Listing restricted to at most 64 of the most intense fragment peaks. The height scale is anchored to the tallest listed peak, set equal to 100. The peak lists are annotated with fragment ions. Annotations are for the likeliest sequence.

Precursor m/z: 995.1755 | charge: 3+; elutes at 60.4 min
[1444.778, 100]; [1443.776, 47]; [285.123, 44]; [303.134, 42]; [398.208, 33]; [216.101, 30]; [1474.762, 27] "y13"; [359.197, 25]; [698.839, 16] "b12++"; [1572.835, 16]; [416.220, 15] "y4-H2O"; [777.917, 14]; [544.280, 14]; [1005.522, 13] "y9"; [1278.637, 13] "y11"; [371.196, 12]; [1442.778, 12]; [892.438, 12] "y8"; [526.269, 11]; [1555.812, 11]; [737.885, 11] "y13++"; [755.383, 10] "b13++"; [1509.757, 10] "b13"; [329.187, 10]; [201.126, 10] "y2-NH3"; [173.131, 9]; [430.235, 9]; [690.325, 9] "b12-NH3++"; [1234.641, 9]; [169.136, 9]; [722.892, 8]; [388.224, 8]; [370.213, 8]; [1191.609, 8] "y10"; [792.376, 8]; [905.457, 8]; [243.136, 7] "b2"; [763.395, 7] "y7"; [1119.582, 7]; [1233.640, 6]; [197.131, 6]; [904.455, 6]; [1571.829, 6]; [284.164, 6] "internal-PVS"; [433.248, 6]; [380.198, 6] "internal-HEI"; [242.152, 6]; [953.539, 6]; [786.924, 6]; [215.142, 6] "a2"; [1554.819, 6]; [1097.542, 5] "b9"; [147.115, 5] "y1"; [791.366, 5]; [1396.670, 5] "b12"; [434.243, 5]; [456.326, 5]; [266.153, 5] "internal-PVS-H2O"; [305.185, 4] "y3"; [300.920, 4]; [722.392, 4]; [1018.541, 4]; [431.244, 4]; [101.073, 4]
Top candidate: IETLM[+15.9949]NHEIANNLPVSWLETDIESAK, probability 90%
Molecular formula: C130H207N33O45S | Precursor error: +13.5 ppm | Measured neutral mass: 2982.505 Da | Order not fixed by the main ion series: I1-E2, T3-I9, A10-N12, P14-V15, T20-E23, S24-A25

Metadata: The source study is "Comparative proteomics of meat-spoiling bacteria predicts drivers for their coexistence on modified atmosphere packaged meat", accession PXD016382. Recorded for this sample: material: bacterial cells; medium: meat simulation medium; time: exponential growth phase. Peptides were generated by digestion with trypsin. Spectra from Q Exactive HF-X, fragmentation method HCD.